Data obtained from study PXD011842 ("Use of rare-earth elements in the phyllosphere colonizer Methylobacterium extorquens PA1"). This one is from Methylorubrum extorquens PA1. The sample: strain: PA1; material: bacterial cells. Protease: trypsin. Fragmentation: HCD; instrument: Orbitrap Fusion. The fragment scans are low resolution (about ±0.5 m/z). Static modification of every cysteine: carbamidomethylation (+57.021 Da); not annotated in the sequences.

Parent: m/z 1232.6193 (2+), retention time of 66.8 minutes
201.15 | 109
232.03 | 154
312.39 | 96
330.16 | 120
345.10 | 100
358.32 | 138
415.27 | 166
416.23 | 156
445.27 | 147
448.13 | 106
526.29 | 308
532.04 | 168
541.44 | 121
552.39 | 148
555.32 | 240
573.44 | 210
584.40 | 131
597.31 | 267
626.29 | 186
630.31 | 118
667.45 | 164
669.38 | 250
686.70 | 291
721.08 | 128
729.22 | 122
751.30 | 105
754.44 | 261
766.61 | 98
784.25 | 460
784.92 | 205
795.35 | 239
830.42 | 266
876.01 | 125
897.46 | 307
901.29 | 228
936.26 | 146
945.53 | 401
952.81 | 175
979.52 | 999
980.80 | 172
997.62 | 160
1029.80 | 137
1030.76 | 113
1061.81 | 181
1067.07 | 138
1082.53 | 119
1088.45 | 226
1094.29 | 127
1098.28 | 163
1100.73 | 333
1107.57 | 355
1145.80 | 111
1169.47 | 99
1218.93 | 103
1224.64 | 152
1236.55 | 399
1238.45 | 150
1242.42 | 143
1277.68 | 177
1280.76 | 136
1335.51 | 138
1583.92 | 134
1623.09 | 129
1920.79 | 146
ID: ISELTAAGATLTVEGAPQAGSGSYGR
Estimated confidence: probable, 90%
PTMs: none | Monoisotopic mass: 2463.2241 Da | Matched intensity: 31% | Backbone bonds with an ion: 7 of 25 | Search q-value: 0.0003 | Neutral mass: 2463.224 Da
Peaks accounted for:
979.52 → y10
1236.55 → y13
1107.57 → y12
526.29 → b5-H2O
897.46 → b10-H2O
597.31 → b6-H2O
754.44 → y8
669.38 → b7-NH3
626.29 → y6
415.27 → a4
330.16 → b3
201.15 → b2
766.61 → y16-H2O++